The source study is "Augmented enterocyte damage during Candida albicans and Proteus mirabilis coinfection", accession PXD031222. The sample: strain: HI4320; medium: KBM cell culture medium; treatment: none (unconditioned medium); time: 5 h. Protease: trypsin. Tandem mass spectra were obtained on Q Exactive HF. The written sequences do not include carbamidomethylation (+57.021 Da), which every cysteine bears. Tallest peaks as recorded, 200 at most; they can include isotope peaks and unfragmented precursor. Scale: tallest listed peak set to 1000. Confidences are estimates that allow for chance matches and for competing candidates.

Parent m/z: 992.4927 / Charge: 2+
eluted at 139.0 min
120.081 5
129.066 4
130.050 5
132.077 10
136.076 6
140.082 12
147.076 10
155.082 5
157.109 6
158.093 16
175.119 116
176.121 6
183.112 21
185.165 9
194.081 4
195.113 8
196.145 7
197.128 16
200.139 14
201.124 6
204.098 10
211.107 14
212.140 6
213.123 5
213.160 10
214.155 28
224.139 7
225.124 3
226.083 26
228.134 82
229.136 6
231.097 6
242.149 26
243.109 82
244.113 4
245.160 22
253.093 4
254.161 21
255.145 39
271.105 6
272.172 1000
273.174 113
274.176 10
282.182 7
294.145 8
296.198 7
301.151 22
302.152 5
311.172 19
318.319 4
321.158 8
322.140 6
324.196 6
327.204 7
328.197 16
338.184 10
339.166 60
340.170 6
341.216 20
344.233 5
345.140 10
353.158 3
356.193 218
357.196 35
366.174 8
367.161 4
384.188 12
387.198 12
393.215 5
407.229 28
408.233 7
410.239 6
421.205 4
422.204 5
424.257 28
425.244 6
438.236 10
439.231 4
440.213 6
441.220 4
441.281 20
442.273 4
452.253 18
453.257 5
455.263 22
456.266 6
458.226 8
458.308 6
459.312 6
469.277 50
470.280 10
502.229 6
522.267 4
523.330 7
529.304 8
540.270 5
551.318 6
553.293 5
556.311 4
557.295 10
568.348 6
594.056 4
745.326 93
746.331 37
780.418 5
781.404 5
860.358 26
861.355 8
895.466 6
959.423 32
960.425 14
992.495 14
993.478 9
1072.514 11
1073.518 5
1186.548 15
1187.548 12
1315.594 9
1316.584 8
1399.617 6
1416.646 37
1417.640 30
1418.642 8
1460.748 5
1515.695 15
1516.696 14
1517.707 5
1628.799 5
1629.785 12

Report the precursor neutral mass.
With 1.00728 as the proton mass, (m/z − 1.00728) × 2 = 1982.971 Da.

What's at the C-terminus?
R (arginine).

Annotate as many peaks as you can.
y1-H2O 157.109; y1-NH3 158.093; y1 175.119; y1 M+1 176.121; int(VT-H2O) 183.112; int(LV-CO) 185.165; a2 200.139; int(VT) 201.124; b2-NH3 211.107; int(LV) 213.160; int(QL-CO) 214.155; b2 228.134; b2 M+1 229.136; int(TE) 231.097; int(QL) 242.149; int(NQ) 243.109; int(NQ) M+1 244.113; y2-H2O 254.161; y2-NH3 255.145; y2 272.172; y2 M+1 273.174; y2 M+2 274.176; int(NIV) 327.204; a3 328.197; b3-H2O 338.184; b3-NH3 339.166; b3-NH3 M+1 340.170; int(QLV) 341.216; int(TEN) 345.140; b3 356.193; b3 M+1 357.196; y3 387.198; a4 441.281; b4-NH3 452.253; b4-NH3 M+1 453.257; int(NQLV) 455.263; int(NQLV) M+1 456.266; int(TENI) 458.226; b4 469.277; b4 M+1 470.280; y4 502.229; b5-NH3 551.318; b5 568.348; y6 745.326; y6 M+1 746.331; b7-H2O 780.418; b7-NH3 781.404; y7 860.358; y7 M+1 861.355; y8 959.423; y8 M+1 960.425; parent 2+ 992.495; y9 1072.514; y9 M+1 1073.518; y10 1186.548; y10 M+1 1187.548; y11 1315.594; y12-NH3 1399.617; y12 1416.646; y12 M+1 1417.640; y12 M+2 1418.642; y13 1515.695; y13 M+1 1516.696; y13 M+2 1517.707; y14 1628.799

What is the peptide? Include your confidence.
LNQLVTENIVDGWDDPR, 0.99